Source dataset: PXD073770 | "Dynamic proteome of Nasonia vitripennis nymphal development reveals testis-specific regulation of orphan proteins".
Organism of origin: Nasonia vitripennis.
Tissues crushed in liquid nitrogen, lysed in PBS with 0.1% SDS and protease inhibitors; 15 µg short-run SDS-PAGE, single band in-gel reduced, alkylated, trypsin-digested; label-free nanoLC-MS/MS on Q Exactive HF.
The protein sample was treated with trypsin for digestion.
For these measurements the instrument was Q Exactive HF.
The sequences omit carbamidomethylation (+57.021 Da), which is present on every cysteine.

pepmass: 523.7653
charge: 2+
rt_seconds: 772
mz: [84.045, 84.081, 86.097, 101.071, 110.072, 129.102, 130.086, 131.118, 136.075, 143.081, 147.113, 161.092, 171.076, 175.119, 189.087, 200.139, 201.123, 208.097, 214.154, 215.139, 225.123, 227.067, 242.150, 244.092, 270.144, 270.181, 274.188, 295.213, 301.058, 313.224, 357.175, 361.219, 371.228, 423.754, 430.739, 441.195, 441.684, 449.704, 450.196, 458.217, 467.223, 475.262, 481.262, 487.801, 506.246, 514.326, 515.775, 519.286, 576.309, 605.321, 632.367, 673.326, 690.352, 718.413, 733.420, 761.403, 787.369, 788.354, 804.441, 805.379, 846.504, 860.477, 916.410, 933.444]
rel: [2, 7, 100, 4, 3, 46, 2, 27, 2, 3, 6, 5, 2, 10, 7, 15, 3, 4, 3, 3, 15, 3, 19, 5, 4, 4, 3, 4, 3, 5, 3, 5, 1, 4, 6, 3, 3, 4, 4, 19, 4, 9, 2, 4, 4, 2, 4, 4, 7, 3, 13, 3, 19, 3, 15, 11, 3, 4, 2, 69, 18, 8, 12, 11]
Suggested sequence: IQDNTNSVR (99%)
Modified residues: none; Intensity explained: 55%; Bond coverage: 8 of 8; Protein: Protein Skeletor (A0A7M7QIP1); Species: Nasonia vitripennis; Observed mass: 1045.516 Da
Ion assignments: 84.045 Q-NH3 immonium | 86.097 L/I immonium | 101.071 Q immonium | 175.119 y1 | 214.154 a2 | 225.123 b2-NH3 | 242.150 b2 | 244.092 internal QD | 274.188 y2 | 357.175 b3 | 361.219 y3 | 458.217 y8-H2O^2+ | 467.223 y8^2+ | 475.262 y4 | 576.309 y5 | 673.326 y6-NH3 | 690.352 y6 | 787.369 y7-H2O | 788.354 y7-NH3 | 805.379 y7 | 916.410 y8-NH3 | 933.444 y8
Further peaks fit a co-eluting peptide: AKLTLSERK, charge 2, m/z 523.32; its peaks: 147.113 y1 | 200.139 b2 | 313.224 b3 | 519.286 y4 | 733.420 y6 | 846.504 y7